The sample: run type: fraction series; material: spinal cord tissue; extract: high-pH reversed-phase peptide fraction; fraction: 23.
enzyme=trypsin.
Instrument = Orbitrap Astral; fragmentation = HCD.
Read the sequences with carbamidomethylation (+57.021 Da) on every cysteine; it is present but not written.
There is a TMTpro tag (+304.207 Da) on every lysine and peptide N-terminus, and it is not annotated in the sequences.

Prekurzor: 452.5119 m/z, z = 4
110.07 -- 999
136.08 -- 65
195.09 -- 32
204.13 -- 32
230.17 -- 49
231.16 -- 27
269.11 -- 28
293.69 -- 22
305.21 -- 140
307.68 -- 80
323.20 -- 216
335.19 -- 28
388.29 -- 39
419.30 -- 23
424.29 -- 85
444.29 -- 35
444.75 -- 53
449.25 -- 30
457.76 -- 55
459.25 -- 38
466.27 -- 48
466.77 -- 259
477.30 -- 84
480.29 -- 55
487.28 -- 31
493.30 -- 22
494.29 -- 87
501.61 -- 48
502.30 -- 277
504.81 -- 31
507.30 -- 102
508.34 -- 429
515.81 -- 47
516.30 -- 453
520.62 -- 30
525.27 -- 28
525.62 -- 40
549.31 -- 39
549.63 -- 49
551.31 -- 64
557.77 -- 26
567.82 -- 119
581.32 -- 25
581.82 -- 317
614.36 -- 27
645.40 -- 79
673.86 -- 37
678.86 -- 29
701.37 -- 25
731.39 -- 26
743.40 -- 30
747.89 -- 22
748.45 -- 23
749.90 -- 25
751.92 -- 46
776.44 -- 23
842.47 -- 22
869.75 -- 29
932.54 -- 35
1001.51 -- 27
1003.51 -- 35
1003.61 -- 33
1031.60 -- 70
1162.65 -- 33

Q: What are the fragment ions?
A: 508.34 is y2, 645.40 is y3, 323.20 is y3(2+), 776.44 is y4, 673.86 is y9(2+), 231.16 is b1(2+), 932.54 is b5, 466.77 is b5(2+), 1031.60 is b6, 516.30 is b6(2+), 1162.65 is b7, 581.82 is b7(2+), 678.86 is b9(2+), 701.37 is b3-NH3, 457.76 is b5-H2O(2+), 507.30 is b6-H2O(2+), 195.09 is internal HG, 269.11 is internal MH, 110.07 is H immonium, 305.21 is tag ion

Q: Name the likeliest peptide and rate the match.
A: RPCLTVMHGK
Match confidence: probable

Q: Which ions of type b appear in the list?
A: b1, b5, b6, b7 and b9.

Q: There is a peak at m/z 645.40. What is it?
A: The identity of the m/z 645.40 peak is y3: the last 3 residues (HGK), charge 1+.